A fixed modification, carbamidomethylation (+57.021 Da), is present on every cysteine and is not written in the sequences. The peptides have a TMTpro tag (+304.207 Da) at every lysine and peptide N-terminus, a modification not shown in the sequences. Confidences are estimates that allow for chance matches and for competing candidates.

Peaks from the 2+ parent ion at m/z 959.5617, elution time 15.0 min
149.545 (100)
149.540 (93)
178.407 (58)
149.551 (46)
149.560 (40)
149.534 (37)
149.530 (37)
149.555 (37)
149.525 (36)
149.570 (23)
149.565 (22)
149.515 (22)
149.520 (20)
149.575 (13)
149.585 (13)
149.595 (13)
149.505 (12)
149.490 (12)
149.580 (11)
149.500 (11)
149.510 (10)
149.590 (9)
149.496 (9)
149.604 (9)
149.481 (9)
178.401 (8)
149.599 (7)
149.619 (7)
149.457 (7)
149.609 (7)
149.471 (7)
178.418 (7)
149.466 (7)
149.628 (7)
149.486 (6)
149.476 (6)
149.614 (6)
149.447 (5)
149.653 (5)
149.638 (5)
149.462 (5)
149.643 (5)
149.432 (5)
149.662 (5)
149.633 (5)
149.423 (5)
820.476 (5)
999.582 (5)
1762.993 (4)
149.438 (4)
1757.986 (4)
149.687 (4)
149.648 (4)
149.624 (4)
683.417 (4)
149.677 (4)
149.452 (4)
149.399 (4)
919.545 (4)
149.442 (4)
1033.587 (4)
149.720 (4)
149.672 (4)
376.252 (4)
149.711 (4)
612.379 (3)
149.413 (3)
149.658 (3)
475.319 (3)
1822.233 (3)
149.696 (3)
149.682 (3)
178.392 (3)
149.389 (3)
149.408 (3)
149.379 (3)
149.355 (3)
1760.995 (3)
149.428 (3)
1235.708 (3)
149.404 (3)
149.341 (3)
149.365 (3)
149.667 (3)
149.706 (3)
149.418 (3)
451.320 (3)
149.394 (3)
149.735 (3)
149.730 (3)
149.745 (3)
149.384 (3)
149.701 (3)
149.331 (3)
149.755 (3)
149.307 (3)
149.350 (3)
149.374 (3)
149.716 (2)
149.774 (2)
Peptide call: AVHAHVNLGYTK
Probability correct: 90%
Modified residues: only the fixed ones; Molecular formula: C75[13C]14H142N20[15N]4O22; Explained intensity: 4%; Bonds covered: 8 of 11; Protein match: Protein NipSnap homolog 3A (NIPSNAP3A, Q9UFN0); Protein positions: 168-179; Species: Homo sapiens; Residues the ladder does not order: L8-T11
Peak assignments: [(376.252, "b1"), (451.320, "y1"), (475.319, "b2"), (612.379, "b3"), (683.417, "b4"), (820.476, "b5"), (919.545, "b6"), (999.582, "y6"), (1033.587, "b7"), (1235.708, "y8")]

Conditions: The sample derives from Homo sapiens. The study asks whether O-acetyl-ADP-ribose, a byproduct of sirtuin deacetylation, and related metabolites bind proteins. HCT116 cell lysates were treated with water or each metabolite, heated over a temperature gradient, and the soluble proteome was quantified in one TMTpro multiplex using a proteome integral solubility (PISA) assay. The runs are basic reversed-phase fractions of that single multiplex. Conditions of this sample: strain: HCT116; material: cell lysate; extract: soluble fraction after 48-58 °C heat gradient; multiplexed treatments: water control, O-acetyl-ADP-ribose, ADP-ribose, nicotinamide, NAD, AMP (1 mM each). Proteins were digested with trypsin. The mass spectrometer used was Orbitrap Fusion Lumos, with HCD as the fragmentation method.